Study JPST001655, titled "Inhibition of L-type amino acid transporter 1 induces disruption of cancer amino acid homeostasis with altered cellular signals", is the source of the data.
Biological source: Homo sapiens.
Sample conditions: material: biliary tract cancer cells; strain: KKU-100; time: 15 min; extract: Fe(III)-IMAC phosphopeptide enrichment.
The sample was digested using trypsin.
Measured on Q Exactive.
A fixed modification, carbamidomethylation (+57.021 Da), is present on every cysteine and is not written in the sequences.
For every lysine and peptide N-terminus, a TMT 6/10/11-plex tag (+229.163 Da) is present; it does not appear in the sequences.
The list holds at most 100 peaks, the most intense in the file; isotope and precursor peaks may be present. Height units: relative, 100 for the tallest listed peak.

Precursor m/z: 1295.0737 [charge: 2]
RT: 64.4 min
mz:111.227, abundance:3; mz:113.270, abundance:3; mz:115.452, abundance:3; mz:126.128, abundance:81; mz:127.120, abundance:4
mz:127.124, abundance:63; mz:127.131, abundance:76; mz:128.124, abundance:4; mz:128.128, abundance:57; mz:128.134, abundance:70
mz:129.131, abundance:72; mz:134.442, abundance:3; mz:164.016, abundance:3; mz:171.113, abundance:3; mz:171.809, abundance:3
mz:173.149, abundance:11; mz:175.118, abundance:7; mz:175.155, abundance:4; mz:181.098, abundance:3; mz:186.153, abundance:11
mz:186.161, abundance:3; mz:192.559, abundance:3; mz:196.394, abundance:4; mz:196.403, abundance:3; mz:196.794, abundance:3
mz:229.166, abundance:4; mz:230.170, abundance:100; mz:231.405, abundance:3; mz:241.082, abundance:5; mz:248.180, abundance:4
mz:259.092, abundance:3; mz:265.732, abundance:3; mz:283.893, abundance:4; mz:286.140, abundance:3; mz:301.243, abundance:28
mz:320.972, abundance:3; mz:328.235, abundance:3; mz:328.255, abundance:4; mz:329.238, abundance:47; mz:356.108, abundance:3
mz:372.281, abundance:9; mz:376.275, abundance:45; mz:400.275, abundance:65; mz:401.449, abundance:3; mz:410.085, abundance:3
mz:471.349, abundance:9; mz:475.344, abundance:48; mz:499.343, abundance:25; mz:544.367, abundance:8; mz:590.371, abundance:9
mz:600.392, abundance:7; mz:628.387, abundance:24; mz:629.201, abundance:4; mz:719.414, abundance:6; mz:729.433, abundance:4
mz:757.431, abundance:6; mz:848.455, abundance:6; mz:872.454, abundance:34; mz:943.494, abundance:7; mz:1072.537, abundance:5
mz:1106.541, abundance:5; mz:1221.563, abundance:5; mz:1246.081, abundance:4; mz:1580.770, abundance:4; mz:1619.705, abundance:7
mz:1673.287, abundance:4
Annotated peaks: 126.128 is reporter ion, 127.120 is reporter ion, 127.124 is reporter ion, 127.131 is reporter ion, 128.124 is reporter ion, 128.128 is reporter ion, 128.134 is reporter ion, 129.131 is reporter ion, 171.113 is internal AV, 230.170 is intact tag, 241.082 is internal EE-H2O, 259.092 is internal EE, 301.243 is a1, 329.238 is b1, 372.281 is a2, 376.275 is y1, 400.275 is b2, 471.349 is a3, 475.344 is y2, 499.343 is b3, 590.371 is y3, 600.392 is a4, 628.387 is b4, 719.414 is y4, 729.433 is a5, 757.431 is b5, 848.455 is y5, 872.454 is b6, 943.494 is b7, 1072.537 is b8, 1106.541 is y7, 1221.563 is y8, 1246.081 is prec-H3PO4^2+, 1619.705 is y12-H3PO4
Top hit: VAVEEDAES(+79.97)EDEEEEDVK
Match confidence: very strong
Could also be: none in contention
PTMs: phosphorylation on S9
Elemental formula: C98[13C]8H168N21[15N]2O49P
Intensity explained: 88%
From protein: Nucleophosmin (NPM1, P06748)
Position in protein: 117-134
Protein's organism: Homo sapiens
Measured neutral mass: 2588.133 Da
Order not shown by the fragments: S9-E10